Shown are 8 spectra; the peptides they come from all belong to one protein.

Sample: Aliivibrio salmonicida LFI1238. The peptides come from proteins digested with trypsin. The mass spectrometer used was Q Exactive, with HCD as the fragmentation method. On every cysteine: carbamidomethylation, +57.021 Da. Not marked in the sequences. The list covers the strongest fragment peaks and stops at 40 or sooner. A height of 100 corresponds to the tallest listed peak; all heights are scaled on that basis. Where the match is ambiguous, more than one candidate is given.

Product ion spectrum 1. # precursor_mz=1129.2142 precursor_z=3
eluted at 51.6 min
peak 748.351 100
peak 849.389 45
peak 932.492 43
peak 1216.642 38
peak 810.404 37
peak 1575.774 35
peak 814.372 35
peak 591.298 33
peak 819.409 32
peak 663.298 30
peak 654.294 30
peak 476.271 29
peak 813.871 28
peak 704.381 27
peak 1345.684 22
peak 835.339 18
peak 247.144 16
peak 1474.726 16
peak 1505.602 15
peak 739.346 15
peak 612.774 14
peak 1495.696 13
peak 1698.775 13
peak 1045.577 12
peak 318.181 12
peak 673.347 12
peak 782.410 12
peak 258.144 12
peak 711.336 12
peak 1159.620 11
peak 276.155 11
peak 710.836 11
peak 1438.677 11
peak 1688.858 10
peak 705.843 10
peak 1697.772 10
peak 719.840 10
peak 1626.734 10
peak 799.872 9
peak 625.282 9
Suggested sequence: FVAAFHHPSDDTIGMAITEEGNILDIDSLEK - confident
Marked peaks:
| m/z | ion |
|---|---|
| 247.144 | b2 |
| 258.144 | y2-H2O |
| 276.155 | y2 |
| 318.181 | b3 |
| 476.271 | y4 |
| 591.298 | y5 |
| 612.774 | b11²⁺ |
| 654.294 | b12-H2O²⁺ |
| 663.298 | b12²⁺ |
| 673.347 | b6 |
| 704.381 | y6 |
| 710.836 | b13-H2O²⁺ |
| 711.336 | b13-H2O²⁺ 13C |
| 719.840 | b13²⁺ |
| 739.346 | b14-H2O²⁺ |
| 748.351 | b14²⁺ |
| 782.410 | a7 |
| 810.404 | b7 |
| 813.871 | b15²⁺ |
| 814.372 | b15²⁺ 13C |
| 819.409 | y7 |
| 849.389 | b16²⁺ |
| 932.492 | y8 |
| 1045.577 | y9 |
| 1159.620 | y10 |
| 1216.642 | y11 |
| 1345.684 | y12 |
| 1438.677 | b13 |
| 1474.726 | y13 |
| 1495.696 | b14 |
| 1575.774 | y14 |
| 1626.734 | b15 |
| 1688.858 | y15 |
| 1697.772 | b16 |
| 1698.775 | b16 13C |

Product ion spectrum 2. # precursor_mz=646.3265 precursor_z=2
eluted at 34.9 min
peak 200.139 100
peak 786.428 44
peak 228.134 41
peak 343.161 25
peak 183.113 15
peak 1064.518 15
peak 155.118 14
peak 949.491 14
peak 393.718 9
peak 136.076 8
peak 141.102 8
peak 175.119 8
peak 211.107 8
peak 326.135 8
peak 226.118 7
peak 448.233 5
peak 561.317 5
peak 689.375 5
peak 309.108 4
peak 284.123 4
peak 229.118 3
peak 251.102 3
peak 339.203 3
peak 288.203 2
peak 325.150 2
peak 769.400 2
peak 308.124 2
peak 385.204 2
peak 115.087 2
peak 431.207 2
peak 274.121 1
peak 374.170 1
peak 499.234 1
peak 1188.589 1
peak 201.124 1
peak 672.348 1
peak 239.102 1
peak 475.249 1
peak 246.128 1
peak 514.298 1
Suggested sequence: NIDYPQLCIR - confident
Marked peaks:
| m/z | ion |
|---|---|
| 136.076 | Imm-Y |
| 175.119 | y1 |
| 200.139 | a2 |
| 201.124 | int(ID-CO) |
| 211.107 | b2-NH3 |
| 226.118 | int(PQ) |
| 228.134 | b2 |
| 229.118 | int(ID) |
| 246.128 | int(LC-CO) |
| 274.121 | int(LC) |
| 288.203 | y2 |
| 325.150 | b3-H2O |
| 326.135 | b3-NH3 |
| 339.203 | int(PQL) |
| 343.161 | b3 |
| 385.204 | y6-NH3²⁺ |
| 393.718 | y6²⁺ |
| 431.207 | y3-NH3 |
| 448.233 | y3 |
| 475.249 | y7²⁺ |
| 499.234 | int(PQLC) |
| 561.317 | y4 |
| 672.348 | y5-NH3 |
| 689.375 | y5 |
| 769.400 | y6-NH3 |
| 786.428 | y6 |
| 949.491 | y7 |
| 1064.518 | y8 |

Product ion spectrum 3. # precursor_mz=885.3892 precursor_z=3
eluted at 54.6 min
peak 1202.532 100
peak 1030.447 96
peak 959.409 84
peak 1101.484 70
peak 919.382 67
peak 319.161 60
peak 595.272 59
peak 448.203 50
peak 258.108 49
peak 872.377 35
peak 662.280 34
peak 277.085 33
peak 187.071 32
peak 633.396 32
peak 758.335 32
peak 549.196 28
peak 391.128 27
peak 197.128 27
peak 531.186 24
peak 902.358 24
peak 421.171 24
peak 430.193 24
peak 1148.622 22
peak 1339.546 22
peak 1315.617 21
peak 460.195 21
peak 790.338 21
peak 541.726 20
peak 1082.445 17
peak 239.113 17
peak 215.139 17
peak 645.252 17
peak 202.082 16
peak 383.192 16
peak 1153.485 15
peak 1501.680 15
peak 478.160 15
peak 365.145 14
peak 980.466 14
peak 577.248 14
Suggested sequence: M(ox)ENSALQEYAGEITAASNYFEGDK - confident
Marked peaks:
| m/z | ion |
|---|---|
| 187.071 | int(GE) |
| 197.128 | int(IT-H2O) |
| 202.082 | int(NS) |
| 215.139 | int(IT) |
| 258.108 | int(QE) |
| 277.085 | b2 |
| 319.161 | y3 |
| 365.145 | int(SNY) |
| 391.128 | b3 |
| 421.171 | int(QEY) |
| 430.193 | y4-H2O |
| 448.203 | y4 |
| 478.160 | b4 |
| 531.186 | b5-H2O |
| 549.196 | b5 |
| 595.272 | y5 |
| 645.252 | b6-NH3 |
| 662.280 | b6 |
| 758.335 | y6 |
| 790.338 | b7 |
| 872.377 | y7 |
| 902.358 | b8-NH3 |
| 919.382 | b8 |
| 959.409 | y8 |
| 1030.447 | y9 |
| 1082.445 | b9 |
| 1101.484 | y10 |
| 1153.485 | b10 |
| 1202.532 | y11 |
| 1315.617 | y12 |
| 1339.546 | b12 |
| 1501.680 | y14 |

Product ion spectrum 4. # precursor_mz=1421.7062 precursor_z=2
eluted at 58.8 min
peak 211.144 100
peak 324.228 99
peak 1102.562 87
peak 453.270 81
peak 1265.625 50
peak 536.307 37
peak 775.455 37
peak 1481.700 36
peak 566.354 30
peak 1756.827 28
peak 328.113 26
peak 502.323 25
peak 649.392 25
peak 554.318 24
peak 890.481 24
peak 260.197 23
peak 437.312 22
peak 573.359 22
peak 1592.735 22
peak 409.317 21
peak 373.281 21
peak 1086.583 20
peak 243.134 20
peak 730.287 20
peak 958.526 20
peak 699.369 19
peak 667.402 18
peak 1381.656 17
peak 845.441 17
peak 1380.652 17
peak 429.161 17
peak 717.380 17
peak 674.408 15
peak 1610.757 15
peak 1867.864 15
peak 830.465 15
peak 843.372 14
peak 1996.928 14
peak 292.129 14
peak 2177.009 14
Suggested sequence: IPLLETYQQFQTDYPDDTTAELLK - confident
Marked peaks:
| m/z | ion |
|---|---|
| 211.144 | b2 |
| 243.134 | int(LE) |
| 260.197 | y2 |
| 292.129 | int(YQ) |
| 324.228 | b3 |
| 328.113 | int(PDD) |
| 373.281 | y3 |
| 409.317 | a4 |
| 429.161 | int(PDDT) |
| 437.312 | b4 |
| 453.270 | int(PLLE) |
| 502.323 | y4 |
| 554.318 | int(PLLET) |
| 566.354 | b5 |
| 573.359 | y5 |
| 649.392 | b6-H2O |
| 667.402 | b6 |
| 674.408 | y6 |
| 717.380 | int(PLLETY) |
| 775.455 | y7 |
| 830.465 | b7 |
| 890.481 | y8 |
| 958.526 | b8 |
| 1086.583 | b9 |
| 1102.562 | y10 |
| 1265.625 | y11 |
| 1380.652 | y12 |
| 1381.656 | y12 13C |
| 1481.700 | y13 |
| 1592.735 | y14-NH3 |
| 1756.827 | y15 |
| 1867.864 | y16-NH3 |

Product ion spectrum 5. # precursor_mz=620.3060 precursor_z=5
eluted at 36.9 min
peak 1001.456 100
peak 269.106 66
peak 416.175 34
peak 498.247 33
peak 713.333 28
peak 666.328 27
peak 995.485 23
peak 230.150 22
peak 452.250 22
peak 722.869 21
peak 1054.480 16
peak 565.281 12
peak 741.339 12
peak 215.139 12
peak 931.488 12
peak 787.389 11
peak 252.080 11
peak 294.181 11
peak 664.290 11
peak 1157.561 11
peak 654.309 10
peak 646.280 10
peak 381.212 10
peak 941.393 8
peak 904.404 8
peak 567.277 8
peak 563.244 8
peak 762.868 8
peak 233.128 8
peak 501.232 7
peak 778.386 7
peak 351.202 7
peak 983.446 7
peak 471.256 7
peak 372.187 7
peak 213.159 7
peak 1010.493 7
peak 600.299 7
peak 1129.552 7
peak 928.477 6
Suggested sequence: MHFFTYNLKQDVEITTKPYSSDASFK - confident
Marked peaks:
| m/z | ion |
|---|---|
| 215.139 | int(IT) |
| 230.150 | int(TK) |
| 269.106 | b2 |
| 294.181 | y2 |
| 372.187 | int(KQD) |
| 381.212 | y3 |
| 416.175 | b3 |
| 452.250 | y4 |
| 471.256 | int(KQDV) |
| 501.232 | y9²⁺ |
| 563.244 | b4 |
| 565.281 | y10²⁺ |
| 567.277 | y5 |
| 646.280 | b5-H2O |
| 654.309 | y6 |
| 664.290 | b5 |
| 666.328 | y12²⁺ |
| 713.333 | b11²⁺ |
| 722.869 | y13²⁺ |
| 741.339 | y7 |
| 762.868 | b12²⁺ |
| 778.386 | y14-H2O²⁺ |
| 787.389 | y14²⁺ |
| 904.404 | y8 |
| 941.393 | b7 |
| 983.446 | y9-H2O |
| 1001.456 | y9 |
| 1054.480 | b8 |
| 1129.552 | y10 |

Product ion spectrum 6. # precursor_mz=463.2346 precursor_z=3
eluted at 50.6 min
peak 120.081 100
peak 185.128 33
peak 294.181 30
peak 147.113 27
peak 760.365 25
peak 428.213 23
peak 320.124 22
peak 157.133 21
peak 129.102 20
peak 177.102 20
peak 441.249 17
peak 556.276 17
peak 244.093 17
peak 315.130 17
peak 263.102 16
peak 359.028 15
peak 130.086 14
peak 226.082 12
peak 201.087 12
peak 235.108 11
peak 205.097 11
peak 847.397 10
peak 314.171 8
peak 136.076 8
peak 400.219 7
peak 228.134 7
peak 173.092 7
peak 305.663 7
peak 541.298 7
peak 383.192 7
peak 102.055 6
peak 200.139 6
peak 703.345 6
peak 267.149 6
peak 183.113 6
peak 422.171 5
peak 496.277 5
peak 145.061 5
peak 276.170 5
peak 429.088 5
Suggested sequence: LAENLSGFDFFK - confident
Marked peaks:
| m/z | ion |
|---|---|
| 102.055 | Imm-E |
| 120.081 | Imm-F |
| 129.102 | y1-H2O |
| 130.086 | y1-NH3 |
| 145.061 | int(SG) |
| 147.113 | y1 |
| 157.133 | a2 |
| 173.092 | int(AE-CO) |
| 177.102 | int(GF-CO) |
| 185.128 | b2 |
| 200.139 | int(NL-CO) |
| 201.087 | int(AE) |
| 205.097 | int(GF) |
| 226.082 | int(EN-H2O) |
| 228.134 | int(NL) |
| 235.108 | int(FD-CO) |
| 244.093 | int(EN) |
| 263.102 | int(FD) |
| 276.170 | y2-H2O |
| 294.181 | y2 |
| 314.171 | b3 |
| 315.130 | int(AEN) |
| 320.124 | int(GFD) |
| 400.219 | a4 |
| 428.213 | b4 |
| 441.249 | y3 |
| 541.298 | b5 |
| 556.276 | y4 |
| 703.345 | y5 |
| 760.365 | y6 |
| 847.397 | y7 |

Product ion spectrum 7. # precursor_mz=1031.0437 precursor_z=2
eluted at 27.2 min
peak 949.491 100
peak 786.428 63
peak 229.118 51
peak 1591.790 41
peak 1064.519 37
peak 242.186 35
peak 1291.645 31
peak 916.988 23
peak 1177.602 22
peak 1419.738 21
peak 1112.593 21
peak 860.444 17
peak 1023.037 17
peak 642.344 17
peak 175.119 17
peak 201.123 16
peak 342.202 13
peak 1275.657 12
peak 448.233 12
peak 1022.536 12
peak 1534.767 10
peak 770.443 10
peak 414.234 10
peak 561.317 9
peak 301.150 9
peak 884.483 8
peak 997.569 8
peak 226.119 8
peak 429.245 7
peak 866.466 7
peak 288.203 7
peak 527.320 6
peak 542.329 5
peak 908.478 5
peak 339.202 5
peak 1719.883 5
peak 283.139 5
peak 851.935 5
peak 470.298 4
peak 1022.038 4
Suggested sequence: VELKGDKNIDYPQLCIR - confident
Marked peaks:
| m/z | ion |
|---|---|
| 175.119 | y1 |
| 201.123 | a2 |
| 226.119 | int(PQ) |
| 229.118 | b2 |
| 242.186 | int(LK) |
| 288.203 | y2 |
| 301.150 | int(KGD) |
| 339.202 | int(PQL) |
| 342.202 | b3 |
| 414.234 | int(LKGD) |
| 429.245 | int(KGDK) |
| 448.233 | y3 |
| 470.298 | b4 |
| 527.320 | b5 |
| 561.317 | y4 |
| 642.344 | b6 |
| 770.443 | b7 |
| 786.428 | y6 |
| 851.935 | y14-NH3²⁺ |
| 860.444 | y14²⁺ |
| 866.466 | b8-H2O |
| 884.483 | b8 |
| 908.478 | y15-NH3²⁺ |
| 916.988 | y15²⁺ |
| 949.491 | y7 |
| 997.569 | b9 |
| 1022.038 | prec-H2O²⁺ |
| 1022.536 | prec-NH3²⁺ |
| 1023.037 | prec-NH3²⁺ 13C |
| 1064.519 | y8 |
| 1112.593 | b10 |
| 1177.602 | y9 |
| 1275.657 | b11 |
| 1291.645 | y10 |
| 1419.738 | y11 |
| 1534.767 | y12 |
| 1591.790 | y13 |
| 1719.883 | y14 |

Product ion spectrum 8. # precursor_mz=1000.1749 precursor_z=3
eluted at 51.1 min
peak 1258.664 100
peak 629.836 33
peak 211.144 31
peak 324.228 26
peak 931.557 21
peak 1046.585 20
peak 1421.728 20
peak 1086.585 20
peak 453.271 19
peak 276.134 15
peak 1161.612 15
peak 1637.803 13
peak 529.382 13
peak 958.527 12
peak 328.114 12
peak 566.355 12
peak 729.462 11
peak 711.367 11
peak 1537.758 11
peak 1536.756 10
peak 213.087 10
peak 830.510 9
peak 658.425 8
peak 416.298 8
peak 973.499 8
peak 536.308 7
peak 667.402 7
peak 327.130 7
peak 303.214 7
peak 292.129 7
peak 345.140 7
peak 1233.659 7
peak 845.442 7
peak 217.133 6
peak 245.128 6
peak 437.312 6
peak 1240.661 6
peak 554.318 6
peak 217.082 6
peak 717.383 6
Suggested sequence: IPLLETYQQFQTDYPDDTTAELLKR - confident
Marked peaks:
| m/z | ion |
|---|---|
| 211.144 | b2 |
| 213.087 | int(PD) |
| 217.082 | int(TD) |
| 276.134 | int(QF) |
| 292.129 | int(YQ) |
| 303.214 | y2 |
| 324.228 | b3 |
| 327.130 | int(QTD-H2O) |
| 328.114 | int(PDD) |
| 345.140 | int(QTD) |
| 416.298 | y3 |
| 437.312 | b4 |
| 453.271 | int(PLLE) |
| 529.382 | y4 |
| 554.318 | int(PLLET) |
| 566.355 | b5 |
| 629.836 | y11²⁺ |
| 658.425 | y5 |
| 667.402 | b6 |
| 711.367 | y12²⁺ |
| 717.383 | int(PLLETY) |
| 729.462 | y6 |
| 830.510 | y7 |
| 931.557 | y8 |
| 958.527 | b8 |
| 1046.585 | y9 |
| 1086.585 | b9 |
| 1161.612 | y10 |
| 1233.659 | b10 |
| 1240.661 | y11-H2O |
| 1258.664 | y11 |
| 1421.728 | y12 |
| 1536.756 | y13 |
| 1537.758 | y13 13C |
| 1637.803 | y14 |

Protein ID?
Extracellular protein (VSAL_II0252, B6EQM9).

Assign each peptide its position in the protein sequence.
VELKGDKNIDYPQLCIR (32-48), NIDYPQLCIR (39-48), IPLLETYQQFQTDYPDDTTAELLK (56-79), IPLLETYQQFQTDYPDDTTAELLKR (56-80), MHFFTYNLKQDVEITTKPYSSDASFK (298-323), FVAAFHHPSDDTIGMAITEEGNILDIDSLEK (329-359), MENSALQEYAGEITAASNYFEGDK (360-383), LAENLSGFDFFK (421-432).

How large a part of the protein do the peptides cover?
135 of 434 amino acid residues (31%).